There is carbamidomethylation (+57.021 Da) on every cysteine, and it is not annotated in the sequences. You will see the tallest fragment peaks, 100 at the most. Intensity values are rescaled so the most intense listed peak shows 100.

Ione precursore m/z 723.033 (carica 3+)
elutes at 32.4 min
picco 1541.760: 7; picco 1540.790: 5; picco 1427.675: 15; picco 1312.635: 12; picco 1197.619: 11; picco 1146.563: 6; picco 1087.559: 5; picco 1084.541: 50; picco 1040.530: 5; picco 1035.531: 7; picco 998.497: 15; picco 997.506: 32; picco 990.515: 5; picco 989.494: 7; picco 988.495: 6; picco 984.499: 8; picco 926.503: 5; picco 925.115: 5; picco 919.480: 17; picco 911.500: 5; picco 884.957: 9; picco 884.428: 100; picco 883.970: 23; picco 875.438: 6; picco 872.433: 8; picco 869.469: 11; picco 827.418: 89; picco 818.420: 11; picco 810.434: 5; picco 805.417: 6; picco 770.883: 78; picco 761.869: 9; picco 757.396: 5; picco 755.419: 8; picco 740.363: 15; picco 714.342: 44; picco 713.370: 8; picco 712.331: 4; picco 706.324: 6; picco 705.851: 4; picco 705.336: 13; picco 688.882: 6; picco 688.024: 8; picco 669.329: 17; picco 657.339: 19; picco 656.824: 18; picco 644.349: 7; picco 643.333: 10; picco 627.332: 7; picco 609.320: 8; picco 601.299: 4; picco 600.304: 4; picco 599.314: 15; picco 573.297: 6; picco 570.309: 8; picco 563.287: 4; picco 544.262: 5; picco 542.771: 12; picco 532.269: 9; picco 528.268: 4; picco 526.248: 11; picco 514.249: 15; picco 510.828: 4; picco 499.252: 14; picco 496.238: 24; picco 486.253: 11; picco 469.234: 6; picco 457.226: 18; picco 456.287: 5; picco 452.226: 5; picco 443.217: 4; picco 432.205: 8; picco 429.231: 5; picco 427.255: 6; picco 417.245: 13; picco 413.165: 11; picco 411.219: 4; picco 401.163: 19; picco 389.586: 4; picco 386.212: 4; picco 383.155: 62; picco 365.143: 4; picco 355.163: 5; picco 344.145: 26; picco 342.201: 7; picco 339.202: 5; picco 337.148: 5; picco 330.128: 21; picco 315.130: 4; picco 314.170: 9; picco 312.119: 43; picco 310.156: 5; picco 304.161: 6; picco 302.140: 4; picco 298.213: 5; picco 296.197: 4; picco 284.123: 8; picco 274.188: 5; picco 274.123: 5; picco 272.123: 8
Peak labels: y2 +ER = 304.161, y3 +L = 417.245, y4 +D = 532.269, y5 +H = 669.329, y6 +A = 740.363, y8 +GS = 884.428, y9 +L = 997.506, y9^2+ = 499.252, y10 +S = 1084.541, y10^2+ = 542.771, y11 +L = 1197.619, y11^2+ = 599.314, y12 +D = 1312.635, y12^2+ = 656.824, y13 +D = 1427.675, y13^2+ = 714.342, y14^2+ +L = 770.883, y15^2+ +L = 827.418, y16^2+ +L = 883.970, y17^2+ +A = 919.480, b3 +EAE = 330.128, b4 +A = 401.163, b5 +L = 514.249, b6 +L = 627.332, b16^2+ = 818.420, y13-H2O^2+ = 705.336, y14-H2O^2+ = 761.869, y16-NH3^2+ = 875.438, b3-H2O = 312.119, b4-H2O = 383.155, b5-H2O = 496.238, b6-H2O = 609.320, a3 = 302.140, a5 = 486.253, int AEA = 272.123, int ALL = 298.213, int EAL = 314.170, int LLD = 342.201, int LDD = 344.145, int EALL = 427.255, int DLSL = 429.231, int LLDD = 457.226
Candidates, best first:
1) EAEALLLDDLSLGSAHDLER | 0.99
PTMs: none
Molecular formula: C92H151N25O35
Calculated mass: 2166.0804 Da
Explained intensity: 72%
Stretches of unproven order: E1-E3, G13-S14, E19-R20

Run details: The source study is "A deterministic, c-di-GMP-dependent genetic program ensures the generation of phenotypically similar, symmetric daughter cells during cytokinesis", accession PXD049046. Source organism: Myxococcus xanthus. The digestion used trypsin. Peptides were fragmented with HCD and the spectra were recorded on Orbitrap Exploris 480.